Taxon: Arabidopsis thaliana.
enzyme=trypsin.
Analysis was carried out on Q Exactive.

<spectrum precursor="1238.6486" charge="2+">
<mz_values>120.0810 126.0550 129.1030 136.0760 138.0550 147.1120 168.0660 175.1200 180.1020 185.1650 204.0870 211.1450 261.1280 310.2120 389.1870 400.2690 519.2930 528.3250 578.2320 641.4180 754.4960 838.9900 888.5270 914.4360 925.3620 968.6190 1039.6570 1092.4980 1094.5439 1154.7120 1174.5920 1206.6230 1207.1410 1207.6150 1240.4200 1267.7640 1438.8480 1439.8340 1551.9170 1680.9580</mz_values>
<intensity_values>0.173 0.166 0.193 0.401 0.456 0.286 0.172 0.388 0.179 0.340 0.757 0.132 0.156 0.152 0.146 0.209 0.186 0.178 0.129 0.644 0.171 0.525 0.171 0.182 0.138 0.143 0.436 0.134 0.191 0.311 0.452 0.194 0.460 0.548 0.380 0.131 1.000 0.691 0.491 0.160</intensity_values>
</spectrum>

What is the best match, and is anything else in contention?
LM[+15.9949]DEAGYEIGNLDATLILQRPK - firm, 99%

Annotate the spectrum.
1438.8480 = y13 | 641.4180 = y5 | 1551.9170 = y14 | 1039.6570 = y9 | 136.0760 = immonium Y | 1154.7120 = y10 | 147.1120 = y1 | 400.2690 = y3 | 129.1030 = y1-18 | 528.3250 = y4 | 754.4960 = y6 | 1680.9580 = y15 | 261.1280 = b2 | 968.6190 = y8 | 925.3620 = b8 | 1267.7640 = y11

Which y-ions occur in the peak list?
y1, y3, y4, y5, y6, y8, y9, y10, y11, y13, y14 and y15.

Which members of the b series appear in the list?
b2 and b8.